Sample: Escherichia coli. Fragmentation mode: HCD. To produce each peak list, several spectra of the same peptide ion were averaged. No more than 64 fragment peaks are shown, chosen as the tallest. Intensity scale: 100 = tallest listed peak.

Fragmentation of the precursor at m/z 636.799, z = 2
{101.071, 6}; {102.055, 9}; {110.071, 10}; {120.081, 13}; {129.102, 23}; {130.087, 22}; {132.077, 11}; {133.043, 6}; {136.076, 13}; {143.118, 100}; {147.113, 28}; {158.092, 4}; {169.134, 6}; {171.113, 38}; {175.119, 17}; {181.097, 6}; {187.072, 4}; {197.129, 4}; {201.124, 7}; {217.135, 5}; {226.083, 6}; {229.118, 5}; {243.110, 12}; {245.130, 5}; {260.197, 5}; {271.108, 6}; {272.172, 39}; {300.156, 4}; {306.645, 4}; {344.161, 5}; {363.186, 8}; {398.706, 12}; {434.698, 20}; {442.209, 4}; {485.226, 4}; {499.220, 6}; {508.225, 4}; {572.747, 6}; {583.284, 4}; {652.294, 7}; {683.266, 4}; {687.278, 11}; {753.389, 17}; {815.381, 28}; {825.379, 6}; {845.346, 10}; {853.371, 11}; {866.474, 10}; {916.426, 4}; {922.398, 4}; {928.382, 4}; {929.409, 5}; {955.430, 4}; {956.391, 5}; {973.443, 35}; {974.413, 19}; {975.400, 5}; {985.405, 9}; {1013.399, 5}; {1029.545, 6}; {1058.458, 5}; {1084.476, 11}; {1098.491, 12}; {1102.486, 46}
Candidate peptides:
* AVEGTPFEC[+57.0215]LK with a sodium ion in place of a proton (+21.982 Da) (unlocalised) - almost certain
Protein match: Large ribosomal subunit protein uL10 (rplJ, P0A7J3); Protein's organism: Escherichia coli
Peak identities:
{101.071, 6} [?]; {102.055, 9} [immonium E]; {110.071, 10} [?]; {120.081, 13} [immonium F]; {129.102, 23} [y1-H2O]; {130.087, 22} [y1-NH3]; {132.077, 11} [?]; {133.043, 6} [immonium C(cam)]; {136.076, 13} [?]; {143.118, 100} [a2]; {147.113, 28} [y1]; {158.092, 4} [?]; {169.134, 6} [?]; {171.113, 38} [b2]; {175.119, 17} [?]; {181.097, 6} [?]; {187.072, 4} [internal-EG]; {197.129, 4} [?]; {201.124, 7} [internal-VE-CO]; {217.135, 5} [internal-PF-CO]; {226.083, 6} [?]; {229.118, 5} [internal-VE]; {243.110, 12} [?]; {245.130, 5} [internal-PF]; {260.197, 5} [y2]; {271.108, 6} [?]; {272.172, 39} [?]; {300.156, 4} [b3]; {306.645, 4} [?]; {344.161, 5} [?]; {363.186, 8} [?]; {398.706, 12} [?]; {434.698, 20} [?]; {442.209, 4} [?]; {485.226, 4} [?]; {499.220, 6} [?]; {508.225, 4} [?]; {572.747, 6} [?]; {583.284, 4} [?]; {652.294, 7} [?]; {683.266, 4} [?]; {687.278, 11} [?]; {753.389, 17} [?]; {815.381, 28} [y6]; {825.379, 6} [a8]; {845.346, 10} [?]; {853.371, 11} [b8]; {866.474, 10} [?]; {916.426, 4} [y7]; {922.398, 4} [?]; {928.382, 4} [?]; {929.409, 5} [?]; {955.430, 4} [y8-H2O]; {956.391, 5} [?]; {973.443, 35} [y8]; {974.413, 19} [?]; {975.400, 5} [?]; {985.405, 9} [a9]; {1013.399, 5} [b9]; {1029.545, 6} [?]; {1058.458, 5} [?]; {1084.476, 11} [y9-H2O]; {1098.491, 12} [?]; {1102.486, 46} [y9]